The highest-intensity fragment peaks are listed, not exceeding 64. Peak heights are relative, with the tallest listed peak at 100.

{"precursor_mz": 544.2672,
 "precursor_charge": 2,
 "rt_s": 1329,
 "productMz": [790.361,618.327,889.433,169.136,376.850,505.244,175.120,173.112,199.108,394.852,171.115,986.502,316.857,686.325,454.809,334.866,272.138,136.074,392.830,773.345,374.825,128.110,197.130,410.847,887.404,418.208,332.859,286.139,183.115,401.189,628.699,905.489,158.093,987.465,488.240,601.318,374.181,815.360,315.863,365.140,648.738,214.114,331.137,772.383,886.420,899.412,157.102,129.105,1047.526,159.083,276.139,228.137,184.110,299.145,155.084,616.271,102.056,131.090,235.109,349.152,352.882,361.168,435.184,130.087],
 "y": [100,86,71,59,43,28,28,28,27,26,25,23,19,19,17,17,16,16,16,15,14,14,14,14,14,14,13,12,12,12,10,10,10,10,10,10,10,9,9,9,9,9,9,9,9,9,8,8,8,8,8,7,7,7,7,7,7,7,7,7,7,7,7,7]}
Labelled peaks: y(1) +R at 175.120 | y(4) +GGE at 418.208 | y(5) +S at 505.244 | y(6) +L at 618.327 | y(8) +GD at 790.361 | y(9) +V at 889.433 | y(10) +P at 986.502 | b(2) +TP at 199.108 | y(1)-17 at 158.093 | y(8)-17 at 773.345 | a(2) at 171.115 | immonium E at 102.056
Best hit: TPVGDLSGGER
Probability: 0.90
Next best: n/a
Mods: none
Error: -9.8 ppm
Share of listed intensity explained: 40%
Backbone bonds with an ion: 7 of 10
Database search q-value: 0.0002
Protein match: ABC-type transporter, duplicated ATPase component (Cgl0912, Q8NRX9)
Residues: 403-413

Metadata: The biological material was derived from Corynebacterium glutamicum ATCC 13032. Enzymatic digestion was performed using trypsin. The peptides were measured on TripleTOF 6600.